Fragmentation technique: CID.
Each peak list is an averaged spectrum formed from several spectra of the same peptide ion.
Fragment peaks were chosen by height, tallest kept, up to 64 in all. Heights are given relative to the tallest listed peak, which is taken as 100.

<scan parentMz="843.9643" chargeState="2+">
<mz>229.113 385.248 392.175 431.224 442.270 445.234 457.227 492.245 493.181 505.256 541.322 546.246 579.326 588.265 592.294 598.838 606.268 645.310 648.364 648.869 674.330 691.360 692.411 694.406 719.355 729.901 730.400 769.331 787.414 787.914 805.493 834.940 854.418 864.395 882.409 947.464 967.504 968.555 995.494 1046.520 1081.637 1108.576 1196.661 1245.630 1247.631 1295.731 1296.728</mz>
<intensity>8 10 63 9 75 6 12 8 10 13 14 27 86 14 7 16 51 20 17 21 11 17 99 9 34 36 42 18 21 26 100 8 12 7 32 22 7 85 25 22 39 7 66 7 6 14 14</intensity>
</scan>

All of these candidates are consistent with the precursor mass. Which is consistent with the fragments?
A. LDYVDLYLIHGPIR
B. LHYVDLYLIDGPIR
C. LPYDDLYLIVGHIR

The answer is A, LDYVDLYLIHGPIR. Series b and y, matched ions: 22 for A, 4 for B and 1 for C.

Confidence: 0.99
Fragment ions: y7 805.493 | y6 692.411 | y5 579.326 | y8 968.555 | y4 442.270 | y10 1196.661 | b3 392.175 | b5 606.268 | y12++ M+1 730.400 | y9 1081.637 | y12++ 729.901 | b6 719.355 | b7 882.409 | y13++ M+1 787.914 | b8 995.494 | y11++ M+1 648.869 | y13++ 787.414 | b12-H2O++ 691.360 | y11++ 648.364 | y10++ 598.838 | y11 M+1 1296.728 | y11 1295.731 | y9++ 541.322 | b5-H2O 588.265 | int DLYL 505.256 | a7 854.418 | int DYVD 493.181 | y3 385.248 | b2 229.113 | p-H2O++ 834.940 | a8 967.504 | b9 1108.576 | b10 1245.630 | b7-H2O 864.395